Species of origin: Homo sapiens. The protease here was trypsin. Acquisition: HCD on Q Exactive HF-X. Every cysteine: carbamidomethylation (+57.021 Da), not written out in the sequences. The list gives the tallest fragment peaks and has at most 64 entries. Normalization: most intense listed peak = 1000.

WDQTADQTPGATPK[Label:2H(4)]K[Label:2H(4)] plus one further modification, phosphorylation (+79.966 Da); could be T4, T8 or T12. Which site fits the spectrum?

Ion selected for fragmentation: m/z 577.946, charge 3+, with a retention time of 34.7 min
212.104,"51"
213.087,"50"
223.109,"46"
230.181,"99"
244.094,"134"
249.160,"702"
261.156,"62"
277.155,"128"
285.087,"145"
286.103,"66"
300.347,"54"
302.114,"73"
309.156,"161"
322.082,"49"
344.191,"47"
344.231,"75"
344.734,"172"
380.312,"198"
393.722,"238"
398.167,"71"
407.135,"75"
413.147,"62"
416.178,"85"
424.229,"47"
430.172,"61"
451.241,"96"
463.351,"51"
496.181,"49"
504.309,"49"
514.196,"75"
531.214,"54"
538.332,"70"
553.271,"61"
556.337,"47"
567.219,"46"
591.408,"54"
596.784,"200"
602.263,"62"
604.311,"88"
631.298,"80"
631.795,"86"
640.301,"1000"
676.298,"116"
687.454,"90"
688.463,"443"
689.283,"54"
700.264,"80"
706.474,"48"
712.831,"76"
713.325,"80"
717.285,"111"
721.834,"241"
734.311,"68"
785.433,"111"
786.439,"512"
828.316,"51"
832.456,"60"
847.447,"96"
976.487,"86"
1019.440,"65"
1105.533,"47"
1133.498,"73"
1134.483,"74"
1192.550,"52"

T12 accounts for y7(2+) at 393.722 and y7 at 786.439, which T8 cannot do. Fits T12, not T4: y7(2+) at 393.722, b6 at 717.285 and y7 at 786.439. So it is T12: WDQTADQTPGAT[Phospho]PK[Label:2H(4)]K[Label:2H(4)].

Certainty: 99%
Marked peaks: y7 at 786.439, y7-H3PO4 at 688.463, y7(2+) at 393.722, y3 at 380.312, y7-H3PO4(2+) at 344.734, b6 at 717.285, internal DQTA at 416.178, b6-NH3 at 700.264, internal PGAT[Phospho] at 407.135, b4-NH3 at 514.196, b2 at 302.114, b3-NH3 at 413.147, b5 at 602.263, b3 at 430.172, y6-H3PO4 at 591.408, b7-NH3 at 828.316, y4-H3PO4 at 463.351